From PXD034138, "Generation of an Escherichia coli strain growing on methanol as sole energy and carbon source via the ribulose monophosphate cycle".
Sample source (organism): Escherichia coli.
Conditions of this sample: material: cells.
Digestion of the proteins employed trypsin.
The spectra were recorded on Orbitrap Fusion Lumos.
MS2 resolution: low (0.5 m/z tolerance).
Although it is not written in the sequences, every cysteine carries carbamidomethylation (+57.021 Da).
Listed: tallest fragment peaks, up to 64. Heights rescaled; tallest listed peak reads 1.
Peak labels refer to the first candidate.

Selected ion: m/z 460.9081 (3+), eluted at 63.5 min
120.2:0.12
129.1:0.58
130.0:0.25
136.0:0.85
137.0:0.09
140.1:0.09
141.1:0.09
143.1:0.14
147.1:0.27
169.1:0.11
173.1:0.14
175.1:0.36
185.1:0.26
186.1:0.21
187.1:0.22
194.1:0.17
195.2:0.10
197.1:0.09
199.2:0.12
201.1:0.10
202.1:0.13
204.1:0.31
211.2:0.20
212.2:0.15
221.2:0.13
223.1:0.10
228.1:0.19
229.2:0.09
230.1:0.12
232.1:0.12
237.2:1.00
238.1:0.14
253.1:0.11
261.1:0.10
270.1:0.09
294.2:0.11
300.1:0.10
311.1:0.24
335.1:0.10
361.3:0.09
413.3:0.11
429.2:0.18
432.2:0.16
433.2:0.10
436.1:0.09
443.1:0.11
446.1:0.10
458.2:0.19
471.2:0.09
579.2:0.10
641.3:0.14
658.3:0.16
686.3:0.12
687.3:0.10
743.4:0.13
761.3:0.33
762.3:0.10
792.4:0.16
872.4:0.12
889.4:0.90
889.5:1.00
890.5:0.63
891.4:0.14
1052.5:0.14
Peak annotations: immonium F at 120.2; y1-H2O at 129.1; immonium Y at 136.0; y1 at 147.1; y2-NH3 at 187.1; y2 at 204.1; b2 at 228.1; b3-H2O at 311.1; y3 at 335.1; y4 at 432.2; y5 at 579.2; y11++ at 641.3; y7 at 792.4; y8-NH3 at 872.4; y8 at 889.5; y8 isotope at 890.5; y9 at 1052.5
Candidates:
- VQTYPGRFPMGK (prob. 99%)
Monoisotopic mass: 1379.7020 Da | Precursor error: +0.3 ppm | Intensity explained: 40% | Cleavages seen: 10 of 11 | Protein's organism: Escherichia coli | Order taken from the database: G6-R7